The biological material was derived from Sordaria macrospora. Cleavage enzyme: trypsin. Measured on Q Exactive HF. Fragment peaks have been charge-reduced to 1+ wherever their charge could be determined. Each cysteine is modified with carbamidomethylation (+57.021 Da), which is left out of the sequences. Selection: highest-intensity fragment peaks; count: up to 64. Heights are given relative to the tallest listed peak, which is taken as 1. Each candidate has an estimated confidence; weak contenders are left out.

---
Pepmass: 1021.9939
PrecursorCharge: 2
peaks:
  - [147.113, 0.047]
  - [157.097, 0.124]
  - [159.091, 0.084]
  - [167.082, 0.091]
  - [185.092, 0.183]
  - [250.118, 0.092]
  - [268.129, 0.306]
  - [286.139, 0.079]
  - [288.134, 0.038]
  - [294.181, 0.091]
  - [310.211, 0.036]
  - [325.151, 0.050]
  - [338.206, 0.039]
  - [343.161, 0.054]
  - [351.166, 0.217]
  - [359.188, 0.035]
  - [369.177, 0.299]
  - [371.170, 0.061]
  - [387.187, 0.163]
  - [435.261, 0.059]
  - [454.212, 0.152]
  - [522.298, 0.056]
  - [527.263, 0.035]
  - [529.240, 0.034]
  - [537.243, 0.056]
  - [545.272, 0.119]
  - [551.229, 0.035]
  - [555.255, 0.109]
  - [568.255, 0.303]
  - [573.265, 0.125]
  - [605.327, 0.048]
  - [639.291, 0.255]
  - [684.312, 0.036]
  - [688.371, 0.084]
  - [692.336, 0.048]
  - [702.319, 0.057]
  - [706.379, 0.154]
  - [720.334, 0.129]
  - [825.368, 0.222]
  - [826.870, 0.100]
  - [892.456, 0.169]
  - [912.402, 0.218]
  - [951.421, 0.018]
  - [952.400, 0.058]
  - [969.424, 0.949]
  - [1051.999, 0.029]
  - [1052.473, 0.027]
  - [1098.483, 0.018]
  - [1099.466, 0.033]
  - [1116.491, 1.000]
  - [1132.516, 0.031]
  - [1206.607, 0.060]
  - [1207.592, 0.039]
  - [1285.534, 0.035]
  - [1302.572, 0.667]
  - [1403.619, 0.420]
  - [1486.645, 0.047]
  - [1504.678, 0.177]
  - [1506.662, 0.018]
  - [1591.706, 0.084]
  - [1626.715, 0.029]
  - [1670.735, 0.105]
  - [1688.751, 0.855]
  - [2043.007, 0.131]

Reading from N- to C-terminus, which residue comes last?
Lysine, i.e. K.

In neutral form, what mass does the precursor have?
2041.973 Da, the result of (m/z minus 1.00728) times 2.

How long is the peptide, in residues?
Residue count: 17.

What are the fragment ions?
y1 (147.113), PS-CO internal (157.097), immonium W (159.091), PS-H2O internal (167.082), PS internal (185.092), PST-H2O internal (268.129), PST internal (286.139), TW internal (288.134), y2 (294.181), b3-NH3 (338.206), PSTT internal (387.187), b4-NH3 (435.261), y3 (454.212), y4-NH3 (551.229), y4 (568.255), PSTTW internal (573.265), y5 (639.291), y11++ (702.319), PSTTWF internal (720.334), y6 (825.368), y7 (912.402), y8-H2O (951.421), y8-NH3 (952.400), y8 (969.424), y9-H2O (1098.483), y9-NH3 (1099.466), y9 (1116.491), y10-NH3 (1285.534), y10 (1302.572), y11 (1403.619), y12-H2O (1486.645), y12 (1504.678), y13 (1591.706), y14-H2O (1670.735), y14 (1688.751)

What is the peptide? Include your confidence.
QLIPSTTWFGSWANCFK
Est. probability: 99%
Not ruled out: none close

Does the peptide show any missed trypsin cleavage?
No.